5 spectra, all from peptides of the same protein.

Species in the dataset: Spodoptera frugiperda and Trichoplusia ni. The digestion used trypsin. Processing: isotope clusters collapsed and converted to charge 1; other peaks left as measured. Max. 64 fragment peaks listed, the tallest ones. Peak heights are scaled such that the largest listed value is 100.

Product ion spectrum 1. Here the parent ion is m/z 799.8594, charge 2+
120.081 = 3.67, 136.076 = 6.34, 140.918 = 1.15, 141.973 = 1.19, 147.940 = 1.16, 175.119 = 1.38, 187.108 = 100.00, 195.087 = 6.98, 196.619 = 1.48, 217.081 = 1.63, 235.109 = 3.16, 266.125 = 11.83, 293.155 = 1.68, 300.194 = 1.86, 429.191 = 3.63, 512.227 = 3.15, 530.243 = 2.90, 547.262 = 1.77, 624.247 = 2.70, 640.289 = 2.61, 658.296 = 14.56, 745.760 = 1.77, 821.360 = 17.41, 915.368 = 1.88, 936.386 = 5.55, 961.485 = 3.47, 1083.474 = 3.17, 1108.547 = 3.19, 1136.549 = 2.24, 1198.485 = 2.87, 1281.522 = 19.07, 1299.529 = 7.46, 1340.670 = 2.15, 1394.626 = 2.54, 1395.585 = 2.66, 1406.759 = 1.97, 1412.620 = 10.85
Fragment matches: 187.108 y2, 1281.522 b11-H2O, 821.360 b7, 658.296 b6, 266.125 b3, 1412.620 b12, 1299.529 b11, 195.087 b2, 136.076 imm Y, 936.386 b8, 120.081 imm F, 429.191 b4, 235.109 internal-AY, 512.227 b5-H2O, 530.243 b5, 1198.485 b10, 1395.585 b12-NH3, 640.289 b6-H2O, 1394.626 b12-H2O, 300.194 y3, 217.081 internal-DT
Candidate: GHAYTQYN[+0.9840]FDTLPA, probability 0.99

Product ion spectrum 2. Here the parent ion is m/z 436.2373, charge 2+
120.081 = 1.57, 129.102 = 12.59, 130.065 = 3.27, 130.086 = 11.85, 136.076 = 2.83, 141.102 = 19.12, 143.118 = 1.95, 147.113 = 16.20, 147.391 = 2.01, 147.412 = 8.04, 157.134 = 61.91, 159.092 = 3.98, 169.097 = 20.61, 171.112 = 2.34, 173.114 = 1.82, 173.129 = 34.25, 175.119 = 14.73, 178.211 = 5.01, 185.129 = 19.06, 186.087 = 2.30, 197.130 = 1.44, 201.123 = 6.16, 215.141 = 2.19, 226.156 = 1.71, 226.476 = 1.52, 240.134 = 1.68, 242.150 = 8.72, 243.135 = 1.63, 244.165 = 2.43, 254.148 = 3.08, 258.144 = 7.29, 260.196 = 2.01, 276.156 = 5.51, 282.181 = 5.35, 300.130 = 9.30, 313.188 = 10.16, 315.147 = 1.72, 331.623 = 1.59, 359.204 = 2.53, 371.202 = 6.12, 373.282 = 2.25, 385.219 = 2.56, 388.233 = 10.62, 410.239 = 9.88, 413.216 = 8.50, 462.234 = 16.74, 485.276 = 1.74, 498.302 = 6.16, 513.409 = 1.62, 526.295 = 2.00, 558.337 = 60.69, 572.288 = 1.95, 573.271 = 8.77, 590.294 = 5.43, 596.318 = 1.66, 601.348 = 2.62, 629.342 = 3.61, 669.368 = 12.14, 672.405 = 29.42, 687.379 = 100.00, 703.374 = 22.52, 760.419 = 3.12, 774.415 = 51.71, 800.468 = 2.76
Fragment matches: 774.415 y6, 703.374 y5, 169.097 b2, 141.102 a2, 462.234 y3, 147.113 y1, 129.102 y1-H2O, 130.086 y1-NH3, 313.188 internal-ALQ, 410.239 b4, 573.271 y4-NH3, 258.144 y2-H2O, 276.156 y2, 590.294 y4, 282.181 b3, 159.092 imm W, 572.288 y4-H2O, 596.318 b5
Candidate: PALQWEK, probability 0.99

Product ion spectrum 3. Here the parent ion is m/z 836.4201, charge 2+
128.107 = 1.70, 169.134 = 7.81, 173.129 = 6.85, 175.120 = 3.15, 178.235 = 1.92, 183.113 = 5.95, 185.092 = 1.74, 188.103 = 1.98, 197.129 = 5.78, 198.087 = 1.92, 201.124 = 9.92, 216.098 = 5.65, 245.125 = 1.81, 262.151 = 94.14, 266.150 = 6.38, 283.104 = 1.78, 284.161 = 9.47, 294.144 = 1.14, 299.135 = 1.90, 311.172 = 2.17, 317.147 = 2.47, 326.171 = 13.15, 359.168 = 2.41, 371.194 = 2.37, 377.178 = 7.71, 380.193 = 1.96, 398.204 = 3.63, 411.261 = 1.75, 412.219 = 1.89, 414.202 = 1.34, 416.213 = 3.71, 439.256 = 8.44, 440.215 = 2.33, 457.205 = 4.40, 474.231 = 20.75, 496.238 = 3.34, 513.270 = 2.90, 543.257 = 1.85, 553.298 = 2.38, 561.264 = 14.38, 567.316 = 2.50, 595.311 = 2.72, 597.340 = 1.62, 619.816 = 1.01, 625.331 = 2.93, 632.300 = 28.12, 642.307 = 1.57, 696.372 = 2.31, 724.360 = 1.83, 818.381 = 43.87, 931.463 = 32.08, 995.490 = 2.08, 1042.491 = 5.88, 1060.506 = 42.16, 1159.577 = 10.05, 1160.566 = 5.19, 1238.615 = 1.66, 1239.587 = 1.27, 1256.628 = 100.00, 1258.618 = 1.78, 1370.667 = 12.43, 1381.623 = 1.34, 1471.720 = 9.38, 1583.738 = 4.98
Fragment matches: 1256.628 y11, 262.151 y2, 818.381 y7, 1060.506 y9, 931.463 y8, 632.300 y6, 474.231 y4, 561.264 y5, 326.171 internal-PVE, 1370.667 y12, 1159.577 y10, 201.124 b2, 284.161 b3-H2O, 1471.720 y13, 439.256 internal-PVEL, 169.134 internal-PV-CO, 377.178 y3, 173.129 a2, 183.113 b2-H2O, 1042.491 y9-H2O, 197.129 internal-PV, 216.098 internal-TN, 457.205 y4-NH3, 416.213 b4, 398.204 b4-H2O, 496.238 b5-NH3, 175.120 y1, 625.331 internal-PVELW, 513.270 b5, 595.311 b6-NH3, 317.147 internal-TTN, 359.168 y3-H2O, 440.215 internal-NPVE, 696.372 internal-PVELWA, 311.172 internal-NPV, 188.103 internal-TN-CO, 198.087 internal-TN-H2O, 299.135 internal-TTN-H2O, 412.219 internal-TNPV, 543.257 y5-H2O, 245.125 y2-NH3, 185.092 internal-SP, 1238.615 y11-H2O, 619.816 y11-H2O 2+
Candidate: VTTNPVELWASPN[+0.9840]SR, probability 0.99

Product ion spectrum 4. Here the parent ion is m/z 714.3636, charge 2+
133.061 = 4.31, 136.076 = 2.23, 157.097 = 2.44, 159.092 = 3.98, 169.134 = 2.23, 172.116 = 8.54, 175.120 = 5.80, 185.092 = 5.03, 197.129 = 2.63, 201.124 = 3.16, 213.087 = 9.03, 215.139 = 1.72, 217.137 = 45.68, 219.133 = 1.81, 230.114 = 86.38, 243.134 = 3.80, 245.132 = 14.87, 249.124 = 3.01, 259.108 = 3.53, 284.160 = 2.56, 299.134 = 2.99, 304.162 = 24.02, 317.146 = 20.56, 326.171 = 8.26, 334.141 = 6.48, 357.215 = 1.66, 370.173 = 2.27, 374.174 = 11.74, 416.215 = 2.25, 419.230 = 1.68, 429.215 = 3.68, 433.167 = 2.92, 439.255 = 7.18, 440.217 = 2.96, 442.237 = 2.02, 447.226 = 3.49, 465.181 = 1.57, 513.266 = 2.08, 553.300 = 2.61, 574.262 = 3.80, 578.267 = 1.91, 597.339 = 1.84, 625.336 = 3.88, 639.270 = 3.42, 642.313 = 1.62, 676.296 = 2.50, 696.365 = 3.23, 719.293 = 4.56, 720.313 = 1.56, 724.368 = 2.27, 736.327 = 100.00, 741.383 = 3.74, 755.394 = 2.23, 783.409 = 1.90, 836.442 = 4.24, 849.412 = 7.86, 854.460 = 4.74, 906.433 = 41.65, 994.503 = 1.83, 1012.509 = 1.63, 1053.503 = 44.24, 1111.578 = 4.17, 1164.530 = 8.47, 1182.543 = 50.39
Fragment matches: 230.114 y2, 317.146 y3, 213.087 y2-NH3, 326.171 internal-PVE, 439.255 internal-PVEL, 854.460 b8, 133.061 y1, 1111.578 b10, 159.092 imm W, 625.336 internal-PVELW, 574.262 y5, 741.383 b7, 429.215 internal-ELW, 201.124 b2, 299.134 y3-H2O, 440.217 internal-NPVE, 284.160 b3-H2O, 370.173 y4-H2O, 416.215 b4, 513.266 b5, 994.503 y9-H2O, 1012.509 y9
Candidate: VTTNPVELWASPN, probability 0.99

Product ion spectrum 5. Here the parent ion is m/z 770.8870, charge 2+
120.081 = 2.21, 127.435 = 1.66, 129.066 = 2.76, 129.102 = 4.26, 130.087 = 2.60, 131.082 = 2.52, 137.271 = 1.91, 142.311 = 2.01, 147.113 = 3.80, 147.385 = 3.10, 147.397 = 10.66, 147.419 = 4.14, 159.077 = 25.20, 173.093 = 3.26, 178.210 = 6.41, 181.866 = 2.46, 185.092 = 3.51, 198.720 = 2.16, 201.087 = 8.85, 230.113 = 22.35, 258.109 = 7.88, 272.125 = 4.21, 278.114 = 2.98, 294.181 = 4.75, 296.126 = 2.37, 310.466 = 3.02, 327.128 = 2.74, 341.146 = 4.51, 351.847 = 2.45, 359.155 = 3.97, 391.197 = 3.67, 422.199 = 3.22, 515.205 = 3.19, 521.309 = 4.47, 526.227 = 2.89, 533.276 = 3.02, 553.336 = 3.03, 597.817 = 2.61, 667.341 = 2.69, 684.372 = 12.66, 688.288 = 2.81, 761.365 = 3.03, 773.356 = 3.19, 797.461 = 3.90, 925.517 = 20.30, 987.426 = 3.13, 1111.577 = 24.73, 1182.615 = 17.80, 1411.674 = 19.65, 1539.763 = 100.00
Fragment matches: 159.077 b2, 1111.577 y10, 230.113 b3, 925.517 y8, 1182.615 y11, 684.372 y5, 201.087 internal-AE, 258.109 internal-GAE, 294.181 y2, 341.146 b4-H2O, 521.309 y4, 129.102 y1-H2O, 272.125 internal-AEA, 359.155 b4, 797.461 y6, 147.113 y1, 391.197 internal-LYN, 173.093 internal-AE-CO, 278.114 internal-YN, 129.066 internal-GA, 667.341 y5-NH3, 130.087 y1-NH3, 131.082 a2, 120.081 imm F
Candidate: TGAEAGEGALYNLFK, probability 0.99

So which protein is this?
NPC intracellular cholesterol transporter 1 isoform X1 (LOC113497190, A0A7E5VWB4, Trichoplusia ni).

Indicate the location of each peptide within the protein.
VTTNPVELWASPN (411-423), VTTNPVELWASPNSR (411-425), PALQWEK (608-614), TGAEAGEGALYNLFK (841-855), GHAYTQYNFDTLPA (1325-1338).

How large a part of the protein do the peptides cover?
The protein has 1338 residues and they cover 51 of them (4%).